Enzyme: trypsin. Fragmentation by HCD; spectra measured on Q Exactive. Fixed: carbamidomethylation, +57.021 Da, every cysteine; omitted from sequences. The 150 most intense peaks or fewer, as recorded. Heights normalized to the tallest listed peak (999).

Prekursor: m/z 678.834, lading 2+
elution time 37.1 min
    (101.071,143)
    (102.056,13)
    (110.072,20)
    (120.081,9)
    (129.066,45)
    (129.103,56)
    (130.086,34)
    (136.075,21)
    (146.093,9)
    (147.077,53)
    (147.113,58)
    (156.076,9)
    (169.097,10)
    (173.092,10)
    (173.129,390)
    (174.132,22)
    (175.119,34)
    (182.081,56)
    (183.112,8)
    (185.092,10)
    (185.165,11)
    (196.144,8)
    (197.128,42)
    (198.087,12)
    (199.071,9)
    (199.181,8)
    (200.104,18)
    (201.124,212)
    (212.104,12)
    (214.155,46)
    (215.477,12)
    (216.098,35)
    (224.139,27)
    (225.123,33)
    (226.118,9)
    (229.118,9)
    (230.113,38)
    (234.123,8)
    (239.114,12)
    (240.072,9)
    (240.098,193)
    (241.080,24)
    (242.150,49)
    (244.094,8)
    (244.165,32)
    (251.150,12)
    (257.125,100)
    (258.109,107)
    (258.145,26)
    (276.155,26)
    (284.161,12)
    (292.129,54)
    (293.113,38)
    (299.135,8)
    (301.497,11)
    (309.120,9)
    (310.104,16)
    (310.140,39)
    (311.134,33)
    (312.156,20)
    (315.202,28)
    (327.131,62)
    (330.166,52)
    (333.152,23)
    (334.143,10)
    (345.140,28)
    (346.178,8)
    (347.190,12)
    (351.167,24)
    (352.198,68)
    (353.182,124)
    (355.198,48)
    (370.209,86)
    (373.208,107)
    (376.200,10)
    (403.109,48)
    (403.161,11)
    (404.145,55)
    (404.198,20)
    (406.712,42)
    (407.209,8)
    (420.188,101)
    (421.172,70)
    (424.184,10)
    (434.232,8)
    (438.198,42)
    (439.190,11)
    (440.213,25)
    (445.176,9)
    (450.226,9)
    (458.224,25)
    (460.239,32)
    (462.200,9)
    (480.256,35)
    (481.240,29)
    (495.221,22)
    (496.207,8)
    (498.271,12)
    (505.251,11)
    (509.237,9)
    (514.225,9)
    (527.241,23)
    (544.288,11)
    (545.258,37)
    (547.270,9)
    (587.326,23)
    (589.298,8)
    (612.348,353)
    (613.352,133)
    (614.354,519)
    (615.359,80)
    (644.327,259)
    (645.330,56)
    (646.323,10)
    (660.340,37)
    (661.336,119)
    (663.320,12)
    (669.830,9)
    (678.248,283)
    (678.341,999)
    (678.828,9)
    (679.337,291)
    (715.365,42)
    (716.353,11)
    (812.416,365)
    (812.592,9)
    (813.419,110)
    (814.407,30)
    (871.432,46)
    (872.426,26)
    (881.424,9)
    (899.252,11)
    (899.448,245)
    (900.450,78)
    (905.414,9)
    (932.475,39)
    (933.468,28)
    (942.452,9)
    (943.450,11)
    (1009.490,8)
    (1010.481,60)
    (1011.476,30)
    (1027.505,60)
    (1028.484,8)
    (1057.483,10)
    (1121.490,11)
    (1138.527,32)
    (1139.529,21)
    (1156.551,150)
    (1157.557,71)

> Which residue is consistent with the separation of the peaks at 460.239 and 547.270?
The interval measures 87.031 and matches serine (S), residue mass 87.032.

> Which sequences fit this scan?
TVEQSPAPSSPEK [99%]

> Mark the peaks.
101.071 -> imm(Q), 102.056 -> imm(E), 129.103 -> y1-H2O, 130.086 -> y1-NH3, 147.113 -> y1, 173.129 -> a2, 174.132 -> a2 iso1, 183.112 -> b2-H2O, 201.124 -> b2, 258.145 -> y2-H2O, 276.155 -> y2, 312.156 -> b3-H2O, 327.131 -> int(EQS-H2O), 330.166 -> b3, 345.140 -> int(EQS), 353.182 -> int(SPAP), 355.198 -> y3-H2O, 373.208 -> y3, 406.712 -> y8++, 407.209 -> y8++ iso1, 440.213 -> b4-H2O, 450.226 -> y9++, 458.224 -> b4, 460.239 -> y4, 505.251 -> y10-H2O++, 527.241 -> b5-H2O, 545.258 -> b5, 547.270 -> y5, 644.327 -> y6, 645.330 -> y6 iso1, 669.830 -> precursor-H2O++, 715.365 -> y7, 812.416 -> y8, 813.419 -> y8 iso1, 899.448 -> y9, 900.450 -> y9 iso1, 1009.490 -> y10-H2O, 1010.481 -> y10-NH3, 1011.476 -> y10-NH3 iso1, 1027.505 -> y10, 1156.551 -> y11, 1157.557 -> y11 iso1

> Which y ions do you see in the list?
y1, y2, y3, y4, y5, y6, y7, y8, y9, y10 and y11.

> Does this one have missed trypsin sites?
None present.

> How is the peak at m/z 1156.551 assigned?
That peak, m/z 1156.551, is y11: the last 11 residues (EQSPAPSSPEK), charge 1+.

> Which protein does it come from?
CDKN2A interacting protein (CDKN2AIP, A0A8V0Y0F7, Gallus gallus), residues 200 to 212.